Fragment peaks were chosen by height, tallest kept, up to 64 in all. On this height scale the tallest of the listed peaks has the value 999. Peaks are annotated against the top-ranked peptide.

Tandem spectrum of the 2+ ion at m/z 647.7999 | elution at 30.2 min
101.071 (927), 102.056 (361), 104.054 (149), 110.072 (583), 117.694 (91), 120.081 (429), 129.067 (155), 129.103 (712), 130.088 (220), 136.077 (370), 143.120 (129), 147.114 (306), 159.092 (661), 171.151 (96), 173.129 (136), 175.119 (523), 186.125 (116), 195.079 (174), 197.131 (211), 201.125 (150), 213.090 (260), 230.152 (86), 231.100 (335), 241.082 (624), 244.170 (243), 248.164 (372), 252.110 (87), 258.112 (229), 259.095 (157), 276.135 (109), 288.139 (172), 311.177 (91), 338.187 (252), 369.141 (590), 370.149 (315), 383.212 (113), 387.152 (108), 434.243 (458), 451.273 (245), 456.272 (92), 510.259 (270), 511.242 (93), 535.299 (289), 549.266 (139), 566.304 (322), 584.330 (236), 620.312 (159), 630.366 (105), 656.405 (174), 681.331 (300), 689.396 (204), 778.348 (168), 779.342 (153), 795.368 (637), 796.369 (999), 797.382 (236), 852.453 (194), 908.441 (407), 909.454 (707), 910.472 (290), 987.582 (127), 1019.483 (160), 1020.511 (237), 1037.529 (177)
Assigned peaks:
175.119  y1
338.187  y2
451.273  y3
566.304  y4
681.331  y5
795.368  y6
908.441  y7
259.095  b2
387.152  b3
434.243  y3-NH3
549.266  y4-NH3
778.348  y6-NH3
1019.483  y8-NH3
510.259  y8-NH3 2+
241.082  b2-H2O
369.141  b3-H2O
102.056  a1
231.100  a2
101.071  imm Q
136.077  imm Y
Matches:
1) EEQLNDDLYR | 0.99
Mods: none | Molecular formula: C54H83N15O22 | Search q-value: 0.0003 | Protein's organism: Saccharomyces cerevisiae | Stretches of unproven order: none

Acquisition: The sample was prepared from Saccharomyces cerevisiae. The enzyme used for digestion was trypsin. Note that fragmentation was by HCD.